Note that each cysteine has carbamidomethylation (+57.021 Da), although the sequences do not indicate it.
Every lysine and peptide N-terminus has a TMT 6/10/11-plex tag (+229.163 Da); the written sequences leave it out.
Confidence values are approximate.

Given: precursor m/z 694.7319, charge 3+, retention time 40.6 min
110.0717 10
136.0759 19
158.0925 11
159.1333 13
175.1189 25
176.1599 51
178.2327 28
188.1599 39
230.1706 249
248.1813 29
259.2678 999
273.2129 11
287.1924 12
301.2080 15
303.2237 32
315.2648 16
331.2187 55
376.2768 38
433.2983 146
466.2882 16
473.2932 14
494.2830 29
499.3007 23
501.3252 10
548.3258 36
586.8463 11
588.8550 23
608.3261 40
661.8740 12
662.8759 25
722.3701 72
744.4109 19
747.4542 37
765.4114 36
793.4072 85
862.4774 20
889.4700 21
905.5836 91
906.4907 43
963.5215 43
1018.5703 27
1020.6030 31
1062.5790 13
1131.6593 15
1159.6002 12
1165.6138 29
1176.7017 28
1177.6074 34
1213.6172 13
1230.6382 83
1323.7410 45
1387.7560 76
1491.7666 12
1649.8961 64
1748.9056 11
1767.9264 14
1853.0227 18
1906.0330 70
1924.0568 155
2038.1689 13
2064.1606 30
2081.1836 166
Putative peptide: TYNNAIGVDKN[Deamidated]GK
Assignment confidence: very high, 99%
PTMs: deamidation on N11
Calculated monoisotopic mass: 2081.1726 Da
Error: +0.6 ppm
Bonds covered: 12 of 12
Protein match: Alkaline phosphatase 4 (phoA, P19406)
Protein positions: 121-133
Observed mass: 2081.174 Da
Residues whose order the peaks leave open: none
Matched peaks: 376.2768 y1 | 433.2983 y2 | 548.3258 y3 | 905.5836 y4 | 1020.6030 y5 | 1176.7017 y7 | 588.8550 y7++ | 331.2187 b1 | 494.2830 b2 | 608.3261 b3 | 722.3701 b4 | 793.4072 b5 | 906.4907 b6 | 963.5215 b7 | 1062.5790 b8 | 1177.6074 b9 | 1649.8961 b11 | 889.4700 b6-NH3 | 1159.6002 b9-H2O | 303.2237 a1 | 466.2882 a2 | 765.4114 a5 | 136.0759 Y immonium | 230.1706 whole tag

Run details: Taxon: Bacillus subtilis PY79. The sample: strain: PY79; material: mature spores; extract: high pH reversed-phase peptide fraction; fraction: 4. Proteins were proteolysed with trypsin. These spectra were measured on Orbitrap Fusion.